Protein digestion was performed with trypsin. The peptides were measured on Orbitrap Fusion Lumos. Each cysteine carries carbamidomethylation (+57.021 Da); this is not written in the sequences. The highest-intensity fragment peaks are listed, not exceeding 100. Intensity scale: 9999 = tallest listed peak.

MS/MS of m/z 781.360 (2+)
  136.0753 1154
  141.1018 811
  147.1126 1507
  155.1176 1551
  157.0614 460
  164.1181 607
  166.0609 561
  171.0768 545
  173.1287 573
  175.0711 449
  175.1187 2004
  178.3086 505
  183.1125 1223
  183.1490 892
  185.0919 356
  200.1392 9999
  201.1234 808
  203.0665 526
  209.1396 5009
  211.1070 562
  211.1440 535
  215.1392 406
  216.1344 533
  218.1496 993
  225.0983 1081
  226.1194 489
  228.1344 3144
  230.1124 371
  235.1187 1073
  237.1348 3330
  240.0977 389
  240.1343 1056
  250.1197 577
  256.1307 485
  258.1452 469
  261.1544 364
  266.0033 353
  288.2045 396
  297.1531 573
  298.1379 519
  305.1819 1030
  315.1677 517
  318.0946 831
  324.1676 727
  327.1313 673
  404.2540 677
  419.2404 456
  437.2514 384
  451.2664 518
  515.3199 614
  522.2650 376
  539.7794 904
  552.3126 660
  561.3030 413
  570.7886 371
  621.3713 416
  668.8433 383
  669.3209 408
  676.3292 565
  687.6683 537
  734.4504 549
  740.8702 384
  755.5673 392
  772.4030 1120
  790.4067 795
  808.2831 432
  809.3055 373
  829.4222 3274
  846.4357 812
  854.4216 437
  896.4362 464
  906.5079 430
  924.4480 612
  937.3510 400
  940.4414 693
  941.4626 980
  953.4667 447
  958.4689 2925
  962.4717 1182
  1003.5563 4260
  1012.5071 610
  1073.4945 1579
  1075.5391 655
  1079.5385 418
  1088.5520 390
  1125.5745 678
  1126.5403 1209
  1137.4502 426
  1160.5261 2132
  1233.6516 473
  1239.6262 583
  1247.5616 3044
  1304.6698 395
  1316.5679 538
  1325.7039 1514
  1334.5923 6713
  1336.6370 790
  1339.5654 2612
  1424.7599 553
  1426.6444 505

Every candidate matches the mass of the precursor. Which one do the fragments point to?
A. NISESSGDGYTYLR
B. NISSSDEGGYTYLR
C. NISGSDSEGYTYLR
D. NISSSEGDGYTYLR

B.

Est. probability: 99%
Fragment matches:
  175.1187 y1
  288.2045 y2
  451.2664 y3
  552.3126 y4
  772.4030 y6
  829.4222 y7
  958.4689 y8
  1073.4945 y9
  1160.5261 y10
  1247.5616 y11
  1334.5923 y12
  228.1344 b2
  315.1677 b3
  1316.5679 y12-H2O
  211.1070 b2-NH3
  297.1531 b3-H2O
  298.1379 b3-NH3
  200.1392 a2
  136.0753 imm Y